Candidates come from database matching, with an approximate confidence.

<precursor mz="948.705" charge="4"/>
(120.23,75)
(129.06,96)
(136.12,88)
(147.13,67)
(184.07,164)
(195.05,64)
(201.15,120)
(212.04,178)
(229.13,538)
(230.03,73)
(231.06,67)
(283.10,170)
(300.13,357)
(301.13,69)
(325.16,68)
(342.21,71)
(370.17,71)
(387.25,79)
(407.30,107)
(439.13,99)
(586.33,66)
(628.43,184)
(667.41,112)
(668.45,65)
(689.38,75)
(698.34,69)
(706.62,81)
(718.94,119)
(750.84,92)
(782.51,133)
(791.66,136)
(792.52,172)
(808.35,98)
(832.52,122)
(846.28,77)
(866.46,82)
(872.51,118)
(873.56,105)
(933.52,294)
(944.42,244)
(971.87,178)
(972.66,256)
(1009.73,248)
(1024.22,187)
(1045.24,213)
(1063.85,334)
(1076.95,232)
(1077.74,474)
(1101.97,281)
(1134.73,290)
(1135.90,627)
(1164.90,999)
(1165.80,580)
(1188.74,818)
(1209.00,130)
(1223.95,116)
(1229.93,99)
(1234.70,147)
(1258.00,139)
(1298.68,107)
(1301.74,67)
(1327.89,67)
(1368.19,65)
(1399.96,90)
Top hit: NNASTDYDLSDKSINPLGGFVHYGEVTN(+0.98)DFIM(+15.99)LK - possible; else NNASTDYDLSDKSINPLGGFVHYGEVTNDFIM(+15.99)LK with an M+1 precursor - unlikely; else NNASTDYDLSDKSIN(+0.98)PLGGFVHYGEVTNDFIM(+15.99)LK - unlikely
Precursor neutral mass: 3790.791 Da
Peak identities for the first candidate:
m/z 120.23: imm(F)
m/z 129.06: y1-H2O
m/z 136.12: imm(Y)
m/z 147.13: y1
m/z 201.15: a2
m/z 212.04: b2-NH3
m/z 229.13: b2
m/z 283.10: b3-NH3
m/z 300.13: b3
m/z 370.17: b4-NH3
m/z 387.25: b4
m/z 407.30: y3
m/z 586.33: b6-NH3
m/z 667.41: y5
m/z 706.62: b13²⁺
m/z 718.94: y19³⁺
m/z 782.51: y6
m/z 792.52: y13²⁺
m/z 866.46: y23³⁺
m/z 933.52: y25³⁺
m/z 972.66: y17²⁺
m/z 1009.73: y27³⁺
m/z 1063.85: y28³⁺
m/z 1077.74: y19²⁺
m/z 1134.73: y20²⁺
m/z 1135.90: y30³⁺
m/z 1164.90: y31³⁺ or b22-H2O²⁺
m/z 1188.74: y32³⁺
m/z 1234.70: y22²⁺
m/z 1298.68: y23²⁺
m/z 1399.96: y25²⁺

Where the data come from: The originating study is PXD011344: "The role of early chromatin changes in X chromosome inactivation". Organism of origin: Mus musculus. Sample details: strain: TX1072 female embryonic stem cell line or derived clone; material: embryonic stem cell nuclear extract; extract: anti-FLAG immunoprecipitation, on-bead digest. Digested with trypsin. The peptide ions were fragmented by HCD; the mass spectrometer was Orbitrap Fusion. Fragment tolerance: 0.5 m/z.